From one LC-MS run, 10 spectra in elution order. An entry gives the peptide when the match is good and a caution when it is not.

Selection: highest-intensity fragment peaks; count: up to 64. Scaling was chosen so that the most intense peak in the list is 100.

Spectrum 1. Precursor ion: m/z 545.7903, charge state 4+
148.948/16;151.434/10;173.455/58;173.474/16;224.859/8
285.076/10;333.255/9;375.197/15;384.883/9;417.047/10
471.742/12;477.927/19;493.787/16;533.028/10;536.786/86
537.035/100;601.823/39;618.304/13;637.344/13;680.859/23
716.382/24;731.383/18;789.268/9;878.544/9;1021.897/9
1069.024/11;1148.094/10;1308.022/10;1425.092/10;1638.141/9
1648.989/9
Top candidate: EQQHLLASADTGRDLTGVLR [0.90]
Peaks accounted for: y9^2 (493.79) | y11^2 (601.82) | y12^2 (637.34) | y13^2 (680.86) | y14^2 (716.38) | y14^3 (477.93) | b6^2 (375.20) | b5-H2O (618.30) | b6-H2O (731.38)

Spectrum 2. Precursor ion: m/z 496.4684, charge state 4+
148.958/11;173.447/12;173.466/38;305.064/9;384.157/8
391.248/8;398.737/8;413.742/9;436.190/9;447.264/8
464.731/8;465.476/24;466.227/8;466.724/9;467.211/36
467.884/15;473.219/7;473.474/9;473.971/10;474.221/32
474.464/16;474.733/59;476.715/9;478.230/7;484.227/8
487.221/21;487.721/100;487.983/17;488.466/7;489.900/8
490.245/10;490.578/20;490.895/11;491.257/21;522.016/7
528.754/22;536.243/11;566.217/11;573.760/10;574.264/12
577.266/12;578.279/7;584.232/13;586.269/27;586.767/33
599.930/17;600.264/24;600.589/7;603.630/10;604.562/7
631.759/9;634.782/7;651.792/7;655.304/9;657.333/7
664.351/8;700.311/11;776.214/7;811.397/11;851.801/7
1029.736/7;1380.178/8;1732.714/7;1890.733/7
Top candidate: GQGPDEPMDGASGENEHKK [0.90]
Peaks accounted for: y8^2 (464.73) | y10^2 (528.75) | y11^2 (586.27) | y12^2 (651.79) | y13^2 (700.31) | y13^3 (467.21) | y17^3 (599.93) | b6 (584.23) | y11-H2O^2 (577.27) | b6-H2O (566.22) | y11^2 13C (586.77) | y17^3 13C (600.26)

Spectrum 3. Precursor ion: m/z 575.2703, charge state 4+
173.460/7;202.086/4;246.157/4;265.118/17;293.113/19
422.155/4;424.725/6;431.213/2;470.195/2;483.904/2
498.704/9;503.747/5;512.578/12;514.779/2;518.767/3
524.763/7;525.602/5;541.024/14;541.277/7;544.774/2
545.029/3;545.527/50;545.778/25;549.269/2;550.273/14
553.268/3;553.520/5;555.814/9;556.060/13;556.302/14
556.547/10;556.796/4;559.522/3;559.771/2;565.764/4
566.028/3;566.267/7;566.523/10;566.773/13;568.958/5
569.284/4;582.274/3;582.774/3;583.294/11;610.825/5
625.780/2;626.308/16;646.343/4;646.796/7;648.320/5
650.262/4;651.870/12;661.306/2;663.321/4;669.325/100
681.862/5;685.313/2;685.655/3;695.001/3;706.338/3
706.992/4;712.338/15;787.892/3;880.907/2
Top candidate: YEEEVLSREDAEGRLM[+15.9949]EAR [0.99]
Peaks accounted for: y2 (246.16) | y7^2 (424.73) | y9^2 (524.76) | y10^2 (582.27) | y11^2 (646.80) | y13^3 (512.58) | y14^3 (550.27) | y15^3 (583.29) | y16^3 (626.31) | y17^3 (669.33) | y18^3 (712.34) | b2 (293.11) | b3 (422.16) | b5 (650.26) | b8^2 (503.75) | b10^2 (625.78) | b11^2 (661.31) | a2 (265.12) | y10^2 13C (582.77)

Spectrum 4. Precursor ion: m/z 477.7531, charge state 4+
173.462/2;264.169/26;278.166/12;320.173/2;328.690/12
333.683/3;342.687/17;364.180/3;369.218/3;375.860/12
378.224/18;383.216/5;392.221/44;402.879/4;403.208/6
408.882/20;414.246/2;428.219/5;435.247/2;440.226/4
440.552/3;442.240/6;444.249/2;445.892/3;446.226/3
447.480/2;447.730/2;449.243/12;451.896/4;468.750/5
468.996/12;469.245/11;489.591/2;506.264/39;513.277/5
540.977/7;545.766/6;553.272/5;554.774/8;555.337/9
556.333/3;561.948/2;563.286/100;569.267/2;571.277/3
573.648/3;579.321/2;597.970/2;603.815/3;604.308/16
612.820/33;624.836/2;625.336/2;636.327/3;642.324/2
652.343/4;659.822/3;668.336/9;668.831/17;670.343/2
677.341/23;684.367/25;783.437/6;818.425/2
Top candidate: GDRILEVNGVNVEGATHK [0.99]
Peaks accounted for: y5 (513.28) | y6 (642.32) | y8^2 (428.22) | y10^2 (506.26) | y11^2 (563.29) | y11^3 (375.86) | y12^2 (612.82) | y12^3 (408.88) | y13^2 (677.34) | y13^3 (451.90) | y14^3 (489.59) | y16^3 (579.32) | b4 (442.24) | b5^2 (278.17) | b6 (684.37) | b6^2 (342.69) | b7 (783.44) | b7^2 (392.22) | b8^2 (449.24) | y11-NH3^2 (554.77) | y12-H2O^2 (603.82) | y12-NH3^2 (604.31) | y13-H2O^2 (668.34) | y13-NH3^2 (668.83) | b6-H2O^2 (333.68) | b7-H2O^2 (383.22) | b9-H2O^2 (468.75) | b9-NH3^2 (469.25) | b12-H2O^2 (624.84) | b12-NH3^2 (625.34) | a4 (414.25)

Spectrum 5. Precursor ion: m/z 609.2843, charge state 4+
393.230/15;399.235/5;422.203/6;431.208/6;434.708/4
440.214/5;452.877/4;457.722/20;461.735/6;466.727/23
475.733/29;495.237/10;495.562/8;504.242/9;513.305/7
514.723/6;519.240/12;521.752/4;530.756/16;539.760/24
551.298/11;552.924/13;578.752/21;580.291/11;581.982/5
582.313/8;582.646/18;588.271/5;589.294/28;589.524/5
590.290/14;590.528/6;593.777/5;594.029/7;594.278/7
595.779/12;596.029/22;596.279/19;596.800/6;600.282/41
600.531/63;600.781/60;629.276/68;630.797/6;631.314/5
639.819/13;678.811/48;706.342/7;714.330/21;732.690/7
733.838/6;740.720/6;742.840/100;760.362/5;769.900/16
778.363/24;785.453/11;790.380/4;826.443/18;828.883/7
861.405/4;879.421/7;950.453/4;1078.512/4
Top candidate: EYRDLTTAGAVTQC[+57.0215]YRDMGAR [0.90]
Peaks accounted for: y7^2 (434.71) | y8^2 (514.72) | y9^2 (578.75) | y10^2 (629.28) | y11^2 (678.81) | y11^3 (452.88) | y12^2 (714.33) | y13^2 (742.84) | y13^3 (495.56) | y14^3 (519.24) | y15^2 (828.88) | y15^3 (552.92) | b7 (879.42) | b7^2 (440.21) | b8 (950.45) | b8^2 (475.73) | b9^2 (504.24) | b10 (1078.51) | b10^2 (539.76) | b11^2 (589.29) | b12^2 (639.82) | y13-H2O^2 (733.84) | b6-H2O (760.36) | b7-H2O (861.41) | b8-H2O^2 (466.73) | b9-H2O^2 (495.24) | b10-H2O^2 (530.76) | b11-H2O^2 (580.29)

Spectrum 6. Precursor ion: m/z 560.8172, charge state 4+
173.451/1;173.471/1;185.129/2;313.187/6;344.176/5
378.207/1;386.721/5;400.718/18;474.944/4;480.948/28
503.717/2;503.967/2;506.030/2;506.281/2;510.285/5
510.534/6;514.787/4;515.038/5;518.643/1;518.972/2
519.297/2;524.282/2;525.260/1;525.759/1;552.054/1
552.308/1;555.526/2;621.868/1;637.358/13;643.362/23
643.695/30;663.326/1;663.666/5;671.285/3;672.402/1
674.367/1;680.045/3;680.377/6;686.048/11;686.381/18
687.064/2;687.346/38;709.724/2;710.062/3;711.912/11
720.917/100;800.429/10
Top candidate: IAQPNYIPTQQDVLRTRVK [0.90]
Peaks accounted for: y10^2 (621.87) | y12^2 (720.92) | y12^3 (480.95) | y13^3 (518.64) | y16^3 (643.36) | y17^3 (686.05) | y17^4 (514.79) | y18^3 (709.72) | b2 (185.13) | b3 (313.19) | b5 (524.28) | b6 (687.35) | b7 (800.43) | y12-H2O^2 (711.91) | y17^4 13C (515.04) | y16^3 13C (643.70) | y17^3 13C (686.38) | y18^3 13C (710.06)

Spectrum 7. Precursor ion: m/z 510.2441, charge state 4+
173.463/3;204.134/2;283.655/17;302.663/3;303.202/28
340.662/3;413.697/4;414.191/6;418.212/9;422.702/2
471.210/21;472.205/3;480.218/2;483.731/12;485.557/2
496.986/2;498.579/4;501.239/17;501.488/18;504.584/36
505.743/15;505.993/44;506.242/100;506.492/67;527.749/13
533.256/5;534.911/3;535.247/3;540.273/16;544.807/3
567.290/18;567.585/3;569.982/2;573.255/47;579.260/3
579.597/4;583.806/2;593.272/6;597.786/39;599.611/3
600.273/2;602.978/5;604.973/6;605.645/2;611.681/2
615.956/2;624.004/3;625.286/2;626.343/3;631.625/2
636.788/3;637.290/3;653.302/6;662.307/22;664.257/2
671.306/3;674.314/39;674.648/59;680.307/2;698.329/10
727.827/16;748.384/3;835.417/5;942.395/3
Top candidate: QLRADMEDLMSSKDDVGK [0.99]
Peaks accounted for: y2 (204.13) | y3 (303.20) | y5 (533.26) | y7 (748.38) | y8 (835.42) | y8^2 (418.21) | y9^2 (483.73) | y10^2 (540.27) | y11^2 (597.79) | y12^2 (662.31) | y13^2 (727.83) | y13^3 (485.56) | y16^3 (599.61) | b7^2 (422.70) | b8^2 (480.22) | b15^3 (579.26) | y12-H2O^2 (653.30) | b5-NH3 (567.29) | b5-H2O^2 (283.66) | b6-NH3 (698.33) | b7-H2O^2 (413.70) | b7-NH3^2 (414.19) | b8-NH3 (942.40) | b8-H2O^2 (471.21) | b9-H2O^2 (527.75) | b10-H2O^2 (593.27) | b11-H2O^2 (636.79) | b12-H2O^2 (680.31) | parent-H2O^4 (505.74) | parent-NH3^4 (505.99) | parent-NH3^4 13C (506.24) | parent-NH3^4 13C2 (506.49) | b15^3 13C (579.60) | b11-H2O^2 13C (637.29)

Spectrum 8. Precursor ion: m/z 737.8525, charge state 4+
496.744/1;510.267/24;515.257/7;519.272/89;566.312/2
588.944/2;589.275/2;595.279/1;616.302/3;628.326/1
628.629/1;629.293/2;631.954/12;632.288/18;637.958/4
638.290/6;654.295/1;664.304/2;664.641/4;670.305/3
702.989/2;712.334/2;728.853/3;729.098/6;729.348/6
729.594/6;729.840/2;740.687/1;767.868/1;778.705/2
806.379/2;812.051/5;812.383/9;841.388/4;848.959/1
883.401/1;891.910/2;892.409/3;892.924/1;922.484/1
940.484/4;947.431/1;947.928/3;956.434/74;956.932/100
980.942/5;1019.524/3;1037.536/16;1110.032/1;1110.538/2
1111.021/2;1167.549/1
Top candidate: YLRAEPEDHYFLM[+15.9949]TEPPLNTPENR [0.90]
Peaks accounted for: y4 (515.26) | y5 (616.30) | y8 (940.48) | y9 (1037.54) | y9^2 (519.27) | b12^2 (767.87) | b13^2 (841.39) | b14^2 (891.91) | b15^2 (956.43) | b15^3 (637.96) | b16^3 (670.31) | b18^2 (1110.03) | b20^3 (812.05) | y6-H2O (712.33) | y9-H2O (1019.52) | y9-H2O^2 (510.27) | b14-NH3^2 (883.40) | b15-H2O^2 (947.43) | b15-NH3^2 (947.93) | b15^3 13C (638.29) | b20^3 13C (812.38) | b14^2 13C (892.41) | b15^2 13C (956.93) | b18^2 13C (1110.54)

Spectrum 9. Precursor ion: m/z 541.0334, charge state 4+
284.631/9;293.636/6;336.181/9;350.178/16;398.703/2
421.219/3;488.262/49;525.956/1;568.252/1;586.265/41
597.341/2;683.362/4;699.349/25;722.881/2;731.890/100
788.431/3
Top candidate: HTVTM[+15.9949]IPGDGIGPELMLHVK [0.60]
Peaks accounted for: y11^2 (597.34) | y13^2 (683.36) | y14^2 (731.89) | y14^3 (488.26) | y15^2 (788.43) | y15^3 (525.96) | b5 (586.27) | b5^2 (293.64) | b6 (699.35) | b6^2 (350.18) | b7^2 (398.70) | y14-H2O^2 (722.88) | b4-H2O (421.22) | b5-H2O (568.25) | b5-H2O^2 (284.63)

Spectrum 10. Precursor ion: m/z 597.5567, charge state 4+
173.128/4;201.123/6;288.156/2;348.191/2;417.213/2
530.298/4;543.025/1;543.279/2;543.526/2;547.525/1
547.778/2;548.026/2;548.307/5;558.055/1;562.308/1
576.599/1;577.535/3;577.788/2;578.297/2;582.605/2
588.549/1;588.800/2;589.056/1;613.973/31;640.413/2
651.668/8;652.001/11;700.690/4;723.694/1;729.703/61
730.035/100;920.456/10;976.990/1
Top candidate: SISFIPPDGEFELMRYRTTK [0.60]
Peaks accounted for: y15^2 (920.46) | y15^3 (613.97) | y16^2 (976.99) | y16^3 (651.67) | y17^3 (700.69) | y18^3 (729.70) | y18^4 (547.53) | b2 (201.12) | b3 (288.16) | b5 (548.31) | b4-H2O (417.21) | b5-H2O (530.30) | a2 (173.13) | int. ISF (348.19) | y18^4 13C (547.78) | y18^4 13C2 (548.03) | y16^3 13C (652.00) | y18^3 13C (730.04)

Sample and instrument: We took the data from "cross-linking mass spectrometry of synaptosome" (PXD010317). Origin (species): Mus musculus. Experimental condition: run type: fraction series; strain: C57BL/6; material: hippocampus; extract: synaptosome fraction; treatment: DSSO cross-linking; fraction: SCX fraction 18. Proteolysis was carried out with trypsin. MS/MS on LTQ Orbitrap Elite, fragmentation by CID.